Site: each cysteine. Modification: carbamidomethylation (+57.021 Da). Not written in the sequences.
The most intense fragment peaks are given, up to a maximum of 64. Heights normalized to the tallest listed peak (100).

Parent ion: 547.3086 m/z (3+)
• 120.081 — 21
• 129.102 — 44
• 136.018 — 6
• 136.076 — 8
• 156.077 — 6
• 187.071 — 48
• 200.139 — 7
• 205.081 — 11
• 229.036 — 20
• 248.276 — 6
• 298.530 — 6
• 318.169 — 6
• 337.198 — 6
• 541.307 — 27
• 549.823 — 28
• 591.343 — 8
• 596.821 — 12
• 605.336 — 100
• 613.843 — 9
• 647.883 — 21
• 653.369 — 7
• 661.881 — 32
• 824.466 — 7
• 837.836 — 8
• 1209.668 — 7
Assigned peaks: 187.071 is y2-H2O, 205.081 is y2, 318.169 is y3, 541.307 is b10^2+, 596.821 is b11-NH3^2+, 605.336 is b11^2+, 653.369 is b12-NH3^2+, 661.881 is b12^2+, 1209.668 is b11
Peptide call: KNVASPSRIQQIIEG, highly likely
PTMs: none
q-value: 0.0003
From protein: Dynamin-like GTPase OPA1, mitochondrial (OPA1, O60313)
Location: 474-488
Organism: Homo sapiens
Stretches of unproven order: K1-Q10, E14-G15

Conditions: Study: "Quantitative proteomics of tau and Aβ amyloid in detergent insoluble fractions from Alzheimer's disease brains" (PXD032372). Taxonomy: Homo sapiens. Conditions of this sample: material: frontal cortex; clinical group: Alzheimer's disease. Proteins were subjected to digestion with Lys-N. Note that the data were acquired on Orbitrap Eclipse with HCD fragmentation.